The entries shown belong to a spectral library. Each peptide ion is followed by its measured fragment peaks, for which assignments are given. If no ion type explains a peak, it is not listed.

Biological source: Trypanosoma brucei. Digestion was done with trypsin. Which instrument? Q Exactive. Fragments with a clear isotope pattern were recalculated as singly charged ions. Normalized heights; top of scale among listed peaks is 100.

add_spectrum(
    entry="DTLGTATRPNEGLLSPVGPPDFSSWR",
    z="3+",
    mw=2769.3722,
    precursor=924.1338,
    peak_list=[(102.056, 3, "imm E"), (120.081, 22, "imm F"), (127.087, 3, "internal GP-CO"), (129.103, 12, "internal VG-CO"), (143.118, 3, "internal LG-CO"), (155.082, 5, "internal GP"), (157.098, 3, "internal VG"), (159.078, 3, "internal GT"), (159.092, 13, "imm W"), (169.134, 27, "internal PV-CO"), (171.113, 4, "internal LG"), (173.129, 4, "internal LS-CO"), (175.119, 24, "y1"), (185.092, 8, "internal SP"), (189.087, 3, "a2"), (197.129, 13, "internal PV"), (199.181, 16, "internal LL-CO"), (201.124, 9, "internal LS"), (212.104, 3, "internal PN"), (215.140, 4, "internal TL"), (217.082, 9, "b2"), (227.176, 8, "internal LL"), (254.150, 9, "internal PVG"), (312.156, 8, "b3-H2O"), (447.709, 2, "y7++"), (535.264, 2, "y4"), (655.332, 8, "b13-NH3++"), (666.322, 4, "y12++"), (682.337, 15, "y5"), (797.362, 3, "y6"), (816.419, 6, "b8"), (894.406, 23, "y7"), (991.466, 100, "y8"), (1048.487, 68, "y9"), (1147.550, 9, "y10"), (1192.595, 3, "y22++"), (1213.574, 26, "b12"), (1244.609, 83, "y11"), (1326.665, 11, "b13"), (1331.643, 5, "y12"), (1439.740, 9, "b14"), (1526.783, 12, "b15")]
)
Confidence: very high, 99%

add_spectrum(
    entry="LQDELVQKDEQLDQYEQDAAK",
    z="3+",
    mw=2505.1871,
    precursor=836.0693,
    peak_list=[(101.072, 14, "imm Q"), (129.102, 41, "y1-H2O"), (130.087, 9, "y1-NH3"), (136.076, 57, "imm Y"), (147.113, 36, "y1"), (201.123, 14, "y2-NH3"), (218.150, 10, "y2"), (225.123, 32, "b2-NH3"), (227.067, 5, "internal DE-H2O"), (242.150, 100, "b2"), (244.092, 34, "internal QD"), (245.076, 28, "internal DE"), (289.187, 31, "y3"), (293.112, 5, "internal YE"), (357.175, 38, "b3"), (358.161, 36, "internal DEL"), (404.214, 9, "y4"), (457.227, 8, "internal DELV"), (468.210, 9, "b4-H2O"), (469.196, 19, "b4-NH3"), (486.219, 22, "b4"), (532.275, 13, "y5"), (599.302, 9, "b5"), (661.317, 39, "y6"), (824.380, 62, "y7"), (904.919, 10, "y15++"), (935.408, 27, "y8-NH3"), (952.436, 11, "y8"), (954.457, 29, "y16++"), (1075.510, 6, "y18++"), (1124.507, 9, "y19-NH3++"), (1133.017, 65, "y19++"), (1180.542, 34, "y10"), (1680.769, 30, "y14"), (1790.812, 34, "y15-H2O")]
)
Confidence: very high, 99%